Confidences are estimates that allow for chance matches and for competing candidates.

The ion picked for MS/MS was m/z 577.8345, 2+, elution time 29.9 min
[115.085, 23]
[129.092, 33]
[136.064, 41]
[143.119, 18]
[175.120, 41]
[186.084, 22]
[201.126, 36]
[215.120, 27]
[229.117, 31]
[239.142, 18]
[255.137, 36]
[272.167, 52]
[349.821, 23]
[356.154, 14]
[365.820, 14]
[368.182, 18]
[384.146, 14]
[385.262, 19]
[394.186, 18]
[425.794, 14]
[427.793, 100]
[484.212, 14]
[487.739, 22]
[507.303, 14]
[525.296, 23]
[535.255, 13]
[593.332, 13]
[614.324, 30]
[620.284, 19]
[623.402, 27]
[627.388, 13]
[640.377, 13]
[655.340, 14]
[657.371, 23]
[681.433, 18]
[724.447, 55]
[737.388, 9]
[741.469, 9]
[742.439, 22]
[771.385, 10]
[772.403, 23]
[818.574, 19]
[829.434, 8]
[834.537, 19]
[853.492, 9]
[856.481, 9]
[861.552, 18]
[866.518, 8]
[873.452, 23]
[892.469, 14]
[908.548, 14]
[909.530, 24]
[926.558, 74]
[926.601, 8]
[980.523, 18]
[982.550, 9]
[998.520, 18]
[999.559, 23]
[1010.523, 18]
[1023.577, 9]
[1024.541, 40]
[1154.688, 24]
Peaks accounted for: 175.12 y1, 201.13 a2, 229.12 b2, 272.17 y2, 385.26 y3, 614.32 b6, 623.40 y5-NH3, 724.45 y6-NH3, 741.47 y6, 908.55 y8-H2O, 909.53 y8-NH3, 926.56 y8, 1023.58 y9-H2O, 1024.54 y9-NH3
Suggested sequence: IDGQTVRIPR
Match probability: 99%
Also possible: n/a
Mass error: -2.0 ppm
Protein's organism: Corynebacterium glutamicum
Precursor neutral mass: 1153.654 Da
Stretches of unproven order: I1-D2, G3-Q4, T5-V6

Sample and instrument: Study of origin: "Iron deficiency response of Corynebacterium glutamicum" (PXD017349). Origin (species): Corynebacterium glutamicum ATCC 13032. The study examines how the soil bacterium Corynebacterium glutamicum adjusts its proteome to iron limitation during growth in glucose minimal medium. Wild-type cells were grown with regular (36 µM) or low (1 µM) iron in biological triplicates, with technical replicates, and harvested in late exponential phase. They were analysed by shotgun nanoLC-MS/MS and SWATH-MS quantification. Sample details: strain: ATCC 13032; genotype: wild type; material: cells; medium: glucose minimal medium; time: late exponential phase; treatment: regular iron; dose: 36 µM iron. The enzyme used for digestion was trypsin. Instrument | TripleTOF 6600.